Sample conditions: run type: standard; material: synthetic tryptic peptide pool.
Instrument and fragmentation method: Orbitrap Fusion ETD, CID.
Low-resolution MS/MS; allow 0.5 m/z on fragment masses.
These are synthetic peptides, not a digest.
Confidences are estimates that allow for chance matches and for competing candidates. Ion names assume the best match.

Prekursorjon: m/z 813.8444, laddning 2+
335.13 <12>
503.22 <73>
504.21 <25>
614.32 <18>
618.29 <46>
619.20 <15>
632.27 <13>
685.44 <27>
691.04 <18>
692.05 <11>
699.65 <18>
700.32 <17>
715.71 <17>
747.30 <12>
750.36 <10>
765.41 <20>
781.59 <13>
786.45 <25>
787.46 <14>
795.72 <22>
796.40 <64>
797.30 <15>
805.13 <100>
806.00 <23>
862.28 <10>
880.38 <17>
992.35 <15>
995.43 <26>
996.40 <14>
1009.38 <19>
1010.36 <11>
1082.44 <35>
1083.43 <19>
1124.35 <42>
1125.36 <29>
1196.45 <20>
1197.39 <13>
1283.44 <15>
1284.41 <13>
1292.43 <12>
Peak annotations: y3 at 335.13, y5 at 503.22, y6 at 618.29, y7 at 765.41, y8 at 880.38, y9 at 995.43, y10 at 1082.44, y11 at 1196.45, y12 at 1283.44, b6 at 632.27, b7 at 747.30, b8 at 862.28, b9 at 1009.38, b10 at 1124.35, b12 at 1292.43, b6-H2O at 614.32, b9-NH3 at 992.35, parent-H2O++ at 805.13, y5 isotope at 504.21, y6 isotope at 619.20, y9 isotope at 996.40, b9 isotope at 1010.36, y10 isotope at 1083.43, b10 isotope at 1125.36, y11 isotope at 1197.39, y12 isotope at 1284.41
Best hit: DLDSNSDDFDPASTK
P(correct): 0.99
Mods: none
Calculated mass: 1625.6693 Da
Intensity explained: 69%
Precursor neutral mass: 1625.674 Da
Peptide ends: one end was not made by the enzyme
Residues the ladder does not order: D1-D3, P11-A12, S13-K15